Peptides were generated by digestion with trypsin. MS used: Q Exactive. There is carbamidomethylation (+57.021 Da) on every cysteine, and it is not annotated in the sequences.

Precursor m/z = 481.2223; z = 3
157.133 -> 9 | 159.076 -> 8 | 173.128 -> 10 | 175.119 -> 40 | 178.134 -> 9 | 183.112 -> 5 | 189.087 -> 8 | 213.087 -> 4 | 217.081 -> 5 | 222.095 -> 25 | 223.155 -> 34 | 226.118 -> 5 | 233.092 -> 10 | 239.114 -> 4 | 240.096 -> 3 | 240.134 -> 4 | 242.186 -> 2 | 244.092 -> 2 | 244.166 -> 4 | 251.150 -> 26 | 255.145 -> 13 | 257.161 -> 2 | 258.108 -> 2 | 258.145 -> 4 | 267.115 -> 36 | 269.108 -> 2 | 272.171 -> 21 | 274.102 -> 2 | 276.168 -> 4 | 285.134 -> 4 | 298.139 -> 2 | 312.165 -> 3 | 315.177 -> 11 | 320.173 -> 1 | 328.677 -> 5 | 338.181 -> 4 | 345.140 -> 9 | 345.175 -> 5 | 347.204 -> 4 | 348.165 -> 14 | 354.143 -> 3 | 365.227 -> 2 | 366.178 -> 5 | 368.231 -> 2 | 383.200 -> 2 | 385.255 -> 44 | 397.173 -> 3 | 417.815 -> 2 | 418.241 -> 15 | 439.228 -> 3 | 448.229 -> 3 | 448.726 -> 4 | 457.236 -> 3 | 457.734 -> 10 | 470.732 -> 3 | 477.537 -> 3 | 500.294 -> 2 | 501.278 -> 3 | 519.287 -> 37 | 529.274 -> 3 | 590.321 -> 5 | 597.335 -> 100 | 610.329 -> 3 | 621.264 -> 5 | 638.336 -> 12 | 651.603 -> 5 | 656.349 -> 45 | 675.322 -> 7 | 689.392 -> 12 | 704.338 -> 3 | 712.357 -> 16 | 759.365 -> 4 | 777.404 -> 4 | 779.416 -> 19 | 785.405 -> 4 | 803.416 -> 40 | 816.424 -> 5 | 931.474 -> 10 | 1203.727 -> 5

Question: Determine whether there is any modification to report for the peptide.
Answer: Negative.

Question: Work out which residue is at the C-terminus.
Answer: Arginine, R.

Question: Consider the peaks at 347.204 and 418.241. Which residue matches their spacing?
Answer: That is a gap of 71.037, so it matches alanine (A) (residue mass 71.037).

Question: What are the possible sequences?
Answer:
#1 MYSEQFHTAATR, 0.99

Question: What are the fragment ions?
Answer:
175.119	y(1)
267.115	a(2)
276.168	y(2)
328.677	y(6)^2
345.140	internal-SEQ
345.175	internal-TAAT
347.204	y(3)
418.241	y(4)
457.236	y(8)-H2O^2
501.278	y(5)-H2O
519.287	y(5)
638.336	y(6)-H2O
656.349	y(6)
785.405	y(7)-H2O
803.416	y(7)
931.474	y(8)